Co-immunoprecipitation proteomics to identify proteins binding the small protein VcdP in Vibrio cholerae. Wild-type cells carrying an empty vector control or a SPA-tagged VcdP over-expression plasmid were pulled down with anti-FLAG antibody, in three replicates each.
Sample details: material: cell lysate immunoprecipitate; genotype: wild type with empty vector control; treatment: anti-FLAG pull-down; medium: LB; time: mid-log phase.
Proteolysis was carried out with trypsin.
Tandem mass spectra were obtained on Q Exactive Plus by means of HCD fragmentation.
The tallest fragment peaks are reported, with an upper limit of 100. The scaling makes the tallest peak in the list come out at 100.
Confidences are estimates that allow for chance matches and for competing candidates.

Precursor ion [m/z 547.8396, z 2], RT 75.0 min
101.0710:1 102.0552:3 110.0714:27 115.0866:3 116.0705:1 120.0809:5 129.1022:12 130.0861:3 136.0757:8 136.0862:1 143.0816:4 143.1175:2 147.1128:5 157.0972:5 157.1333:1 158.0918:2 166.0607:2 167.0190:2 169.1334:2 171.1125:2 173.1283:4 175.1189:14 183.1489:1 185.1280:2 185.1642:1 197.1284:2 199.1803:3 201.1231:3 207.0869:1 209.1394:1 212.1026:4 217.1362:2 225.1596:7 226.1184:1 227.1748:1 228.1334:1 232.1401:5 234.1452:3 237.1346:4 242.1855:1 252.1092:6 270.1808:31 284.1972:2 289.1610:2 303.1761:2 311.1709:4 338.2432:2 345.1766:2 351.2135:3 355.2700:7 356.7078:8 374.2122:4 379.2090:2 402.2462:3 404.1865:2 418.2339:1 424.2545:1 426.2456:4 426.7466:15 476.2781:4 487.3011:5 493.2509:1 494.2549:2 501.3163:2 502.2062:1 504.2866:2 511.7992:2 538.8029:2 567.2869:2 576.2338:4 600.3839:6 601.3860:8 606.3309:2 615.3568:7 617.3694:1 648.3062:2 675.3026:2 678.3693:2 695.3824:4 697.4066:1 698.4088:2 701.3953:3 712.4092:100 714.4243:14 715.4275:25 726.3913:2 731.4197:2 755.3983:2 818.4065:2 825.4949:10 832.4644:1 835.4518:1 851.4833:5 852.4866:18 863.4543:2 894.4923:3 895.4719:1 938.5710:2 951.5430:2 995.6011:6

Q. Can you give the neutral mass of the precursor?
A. The calculation (m/z − 1.00728) × 2 returns 1093.665 Da.

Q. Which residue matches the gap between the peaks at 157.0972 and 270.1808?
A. The step is 113.0836; leucine or isoleucine (L/I) has residue mass 113.0841 and matches it.

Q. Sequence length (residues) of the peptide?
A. Its length is 10 residues.

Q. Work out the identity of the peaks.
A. 175.1189 y1, 289.1610 y2, 402.2462 y3, 501.3163 y4, 615.3568 y5, 712.4092 y6, 356.7078 y6++, 825.4949 y7, 938.5710 y8, 995.6011 y9, 157.0972 b2, 270.1808 b3, 158.0918 y1-NH3, 695.3824 y6-NH3, 129.1022 a2, 242.1855 a3, 143.1175 int. GL-CO, 171.1125 int. GL, 199.1803 int. LL-CO, 212.1026 int. PN, 227.1748 int. LL, 228.1334 int. IN, 284.1972 int. GLL, 311.1709 int. PNV, 424.2545 int. LPNV

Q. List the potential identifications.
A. {"VGLLPNVINR": "99%"}

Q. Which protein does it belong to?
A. Oligopeptide ABC transporter, ATP-binding protein (VC_1095, Q9KT10), residues 154 to 163.

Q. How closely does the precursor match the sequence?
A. The error is +3.5 ppm, given a calculated m/z of 547.8377.

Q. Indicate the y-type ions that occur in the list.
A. y1, y2, y3, y4, y5, y6, y7, y8 and y9.

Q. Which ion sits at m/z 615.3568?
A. The peak at m/z 615.3568 belongs to y5, i.e. the last 5 residues (NVINR), charge 1+.